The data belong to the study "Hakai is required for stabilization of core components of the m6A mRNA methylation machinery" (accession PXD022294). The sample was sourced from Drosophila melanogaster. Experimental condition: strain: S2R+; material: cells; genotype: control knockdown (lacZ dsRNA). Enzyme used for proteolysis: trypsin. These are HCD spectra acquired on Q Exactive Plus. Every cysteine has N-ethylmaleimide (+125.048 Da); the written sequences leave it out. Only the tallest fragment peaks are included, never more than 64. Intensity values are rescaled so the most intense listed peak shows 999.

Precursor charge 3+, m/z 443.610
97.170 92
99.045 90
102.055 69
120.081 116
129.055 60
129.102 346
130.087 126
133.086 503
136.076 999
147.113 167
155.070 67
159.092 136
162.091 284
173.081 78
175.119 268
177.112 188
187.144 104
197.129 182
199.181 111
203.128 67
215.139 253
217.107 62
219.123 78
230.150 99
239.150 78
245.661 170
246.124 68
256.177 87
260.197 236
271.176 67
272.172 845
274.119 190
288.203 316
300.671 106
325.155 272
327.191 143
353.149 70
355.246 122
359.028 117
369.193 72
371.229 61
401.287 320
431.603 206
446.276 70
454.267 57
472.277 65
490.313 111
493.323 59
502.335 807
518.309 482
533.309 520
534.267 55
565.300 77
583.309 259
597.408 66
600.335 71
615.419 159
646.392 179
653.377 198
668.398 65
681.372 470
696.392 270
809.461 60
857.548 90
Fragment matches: y1 +R = 175.119, y2 +I = 288.203, y3 +I = 401.287, y4 +T = 502.335, y5 +L = 615.419, y7 +EL = 857.548, y8^2 +K = 493.323, b4 = 472.277, y2-NH3 = 271.176, y5-H2O = 597.408, b4-H2O = 454.267, b5-H2O = 583.309, b6-H2O = 696.392, a1 = 102.055, a2 = 215.139, internal KEL = 371.229
What it could be:
1. EITKELLTIIR (99%)
Modified residues: none | Formula: C60H109N15O18 | Monoisotopic mass: 1327.8075 Da | Matched intensity: 26% | Backbone bonds with an ion: 7 of 10 | Protein match: GH01576p (msk, Q86NK4) | Location: 543-553 | Protein's organism: Drosophila melanogaster | Measured neutral mass: 1327.808 Da | Stretches of unproven order: E1-T3, E5-L6